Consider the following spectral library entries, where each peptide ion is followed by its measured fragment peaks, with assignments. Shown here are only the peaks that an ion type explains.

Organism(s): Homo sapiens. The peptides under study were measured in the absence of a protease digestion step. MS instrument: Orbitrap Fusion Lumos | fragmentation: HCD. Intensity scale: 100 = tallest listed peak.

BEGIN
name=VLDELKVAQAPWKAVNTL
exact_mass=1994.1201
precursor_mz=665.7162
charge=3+
132.102(30) <y1>
171.112(10) <int. VA>
185.165(100) <a2>
213.160(46) <b2>
215.139(20) <y2-H2O>
229.118(11) <int. LD>
233.150(42) <y2>
245.077(21) <int. DE>
284.140(20) <int. PW>
328.186(16) <b3>
329.183(10) <y3-H2O>
358.161(17) <int. LDE>
412.234(16) <int. PWK>
457.231(11) <b4>
464.765(29) <y8 2+>
483.272(13) <int. APWK>
570.313(13) <b5>
582.339(15) <int. PWKAV>
645.393(9) <y6>
696.380(17) <int. PWKAVN>
775.435(14) <b14 2+>
775.937(18) <b14 2+ isotope>
831.474(10) <y7>
868.511(16) <b8>
881.998(14) <b16 2+>
882.994(23) <y16-H2O 2+>
891.993(14) <y16 2+>
892.493(22) <y16 2+ isotope>
910.516(17) <y8-H2O>
928.525(63) <y8>
939.532(10) <y17-H2O 2+>
996.570(16) <b9>
999.561(18) <y9>
1067.609(31) <b10>
1350.735(11) <b12>
END
Estimated confidence: 98%

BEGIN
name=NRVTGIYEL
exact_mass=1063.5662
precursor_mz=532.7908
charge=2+
132.102(27) <y1>
136.076(51) <Y immonium>
143.118(5) <int. GI-CO>
171.113(4) <int. GI>
243.134(43) <y2-H2O>
261.144(5) <y2>
265.118(12) <int. YE-CO>
271.151(3) <b2>
293.113(29) <int. YE>
406.197(3) <y3-H2O>
424.208(4) <y3>
471.268(4) <b4>
528.289(16) <b5>
613.378(30) <a6>
641.373(100) <b6>
776.442(27) <a7>
804.437(79) <b7>
905.484(14) <a8>
933.479(56) <b8>
END
Estimated confidence: 99%